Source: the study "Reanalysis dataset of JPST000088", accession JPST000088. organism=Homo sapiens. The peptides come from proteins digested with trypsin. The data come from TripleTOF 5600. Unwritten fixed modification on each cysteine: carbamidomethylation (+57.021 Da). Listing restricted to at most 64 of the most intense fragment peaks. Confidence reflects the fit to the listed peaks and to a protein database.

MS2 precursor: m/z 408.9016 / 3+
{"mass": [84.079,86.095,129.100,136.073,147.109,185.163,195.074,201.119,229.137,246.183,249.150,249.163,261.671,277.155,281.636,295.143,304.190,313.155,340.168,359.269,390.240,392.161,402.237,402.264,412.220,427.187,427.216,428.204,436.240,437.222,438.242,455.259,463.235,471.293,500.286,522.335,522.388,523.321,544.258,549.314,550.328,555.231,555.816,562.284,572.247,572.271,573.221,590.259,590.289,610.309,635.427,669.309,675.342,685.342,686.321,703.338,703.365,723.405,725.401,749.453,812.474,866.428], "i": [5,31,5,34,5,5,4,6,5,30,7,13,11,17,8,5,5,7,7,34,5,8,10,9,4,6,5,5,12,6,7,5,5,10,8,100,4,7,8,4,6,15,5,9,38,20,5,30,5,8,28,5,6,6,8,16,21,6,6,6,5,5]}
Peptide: NPQSYLYLVK (90%)
PTMs: none; Calculated mass: 1223.6550 Da; Share of listed intensity explained: 56%; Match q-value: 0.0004; Protein match: Unconventional myosin-Ic (MYO1C, O00159); Residues: 260-269; Organism: Homo sapiens; Stretches of unproven order: P2-Q3, V9-K10
Fragment assignments:
immonium L/I	86.095
b2-NH3	195.074
y2	246.183
int(YL-CO)	249.163
y4²⁺	261.671
int(YL)	277.155
int(PQS-H2O)	295.143
int(PQS)	313.155
b3	340.168
y3	359.269
int(LYL)	390.240
b4	427.187
y4	522.335
y9²⁺	555.816
b5-H2O	572.247
b5-NH3	573.221
b5	590.259
y5	635.427
b6-H2O	685.342
b6-NH3	686.321
b6	703.338
b7	866.428